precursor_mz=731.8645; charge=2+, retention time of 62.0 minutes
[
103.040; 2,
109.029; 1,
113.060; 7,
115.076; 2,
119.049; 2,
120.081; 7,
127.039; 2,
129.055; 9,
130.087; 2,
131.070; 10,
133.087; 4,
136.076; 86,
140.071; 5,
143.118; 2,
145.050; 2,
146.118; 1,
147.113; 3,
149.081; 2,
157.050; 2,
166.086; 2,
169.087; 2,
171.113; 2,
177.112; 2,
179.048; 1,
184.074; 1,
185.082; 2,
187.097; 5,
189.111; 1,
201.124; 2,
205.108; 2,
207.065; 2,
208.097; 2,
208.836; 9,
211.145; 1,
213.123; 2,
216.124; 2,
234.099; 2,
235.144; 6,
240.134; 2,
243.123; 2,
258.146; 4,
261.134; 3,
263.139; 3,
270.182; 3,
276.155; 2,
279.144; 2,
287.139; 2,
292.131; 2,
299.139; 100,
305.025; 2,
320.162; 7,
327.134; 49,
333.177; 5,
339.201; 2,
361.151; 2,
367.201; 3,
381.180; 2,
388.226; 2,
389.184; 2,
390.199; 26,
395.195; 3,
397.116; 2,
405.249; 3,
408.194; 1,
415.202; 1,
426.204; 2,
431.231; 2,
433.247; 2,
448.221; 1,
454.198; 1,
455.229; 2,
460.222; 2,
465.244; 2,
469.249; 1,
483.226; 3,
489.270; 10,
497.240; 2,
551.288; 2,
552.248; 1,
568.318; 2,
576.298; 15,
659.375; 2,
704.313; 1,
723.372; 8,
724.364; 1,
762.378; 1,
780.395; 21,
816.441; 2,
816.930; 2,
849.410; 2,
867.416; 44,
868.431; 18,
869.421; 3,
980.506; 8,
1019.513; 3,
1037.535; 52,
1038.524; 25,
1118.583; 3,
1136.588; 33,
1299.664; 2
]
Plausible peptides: {"YYVGLSGFSVGGEK": 0.99}
Mods: none
Formula: C68H99N15O21
Backbone bonds with an ion: 13 of 13
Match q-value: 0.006
Observed mass: 1461.714 Da
Order not fixed by the main ion series: none
Explained peaks: 299.139 -> a2 | 136.076 -> Imm-Y | 1037.535 -> y11 | 327.134 -> b2 | 867.416 -> y9 | 1136.588 -> y12 | 390.199 -> y4 | 780.395 -> y8 | 576.298 -> y6 | 489.270 -> y5 | 980.506 -> y10 | 723.372 -> y7 | 320.162 -> int YVG | 120.081 -> Imm-F | 235.144 -> int YV-CO | 333.177 -> y3 | 258.146 -> y2-H2O | 263.139 -> int YV | 147.113 -> y1 | 1019.513 -> y11-H2O | 483.226 -> b4 | 1118.583 -> y12-H2O | 270.182 -> int VGL | 869.421 -> b8-H2O | 455.229 -> a4 | 433.247 -> int YVGL | 171.113 -> int GL | 201.124 -> int LS | 143.118 -> int GL-CO | 292.131 -> int SGF | 276.155 -> y2 | 1299.664 -> y13 | 130.087 -> y1-NH3 | 849.410 -> y9-H2O | 426.204 -> b3 | 408.194 -> b3-H2O | 762.378 -> y8-H2O

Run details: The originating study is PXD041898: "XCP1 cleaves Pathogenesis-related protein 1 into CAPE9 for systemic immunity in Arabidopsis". Biological source: Arabidopsis thaliana. Leaf powder extracted in 1% TFA, pH adjusted, C18 cleanup, Superdex Peptide size fractionation, C18 ZipTip desalting; nanoUHPLC 95 min gradient 8-40% ACN, Q Exactive HF DDA, top 20. The protease used was trypsin. The mass spectrometer was Q Exactive HF.